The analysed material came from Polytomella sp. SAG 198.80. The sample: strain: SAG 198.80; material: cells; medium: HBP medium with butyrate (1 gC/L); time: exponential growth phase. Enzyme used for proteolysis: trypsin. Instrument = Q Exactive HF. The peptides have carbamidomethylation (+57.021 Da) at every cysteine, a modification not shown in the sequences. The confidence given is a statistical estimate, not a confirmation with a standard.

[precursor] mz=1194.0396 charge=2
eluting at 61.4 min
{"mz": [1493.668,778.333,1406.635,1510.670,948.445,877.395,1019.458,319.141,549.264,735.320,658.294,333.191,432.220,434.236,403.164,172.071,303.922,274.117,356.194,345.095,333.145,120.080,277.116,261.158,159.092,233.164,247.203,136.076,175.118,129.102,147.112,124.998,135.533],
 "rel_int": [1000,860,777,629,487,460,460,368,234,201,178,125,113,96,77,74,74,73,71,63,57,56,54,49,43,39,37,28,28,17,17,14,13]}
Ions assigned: y1 147.112, y2 333.191, y3 434.236, y4 549.264, y6 778.333, y7 877.395, y8 948.445, y12 1406.635, y13 1493.668, b2 172.071, b3 319.141, b4 432.220, b13 1510.670, y1-H2O 129.102, internal-FL-CO 233.164, internal-FL 261.158, internal-WS 274.117, internal-FE 277.116, internal-AAVN 356.194, F immonium 120.080, W immonium 159.092
Assignment: GNFLFEWSQMQAAVNDDTWK (prob. 99%)
Calculated monoisotopic mass: 2386.0688 Da; Precursor mass error: -1.8 ppm; Matched intensity: 82%; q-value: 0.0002; Residues whose order the peaks leave open: G1-N2, F5-W7, Q9-A12, N15-D16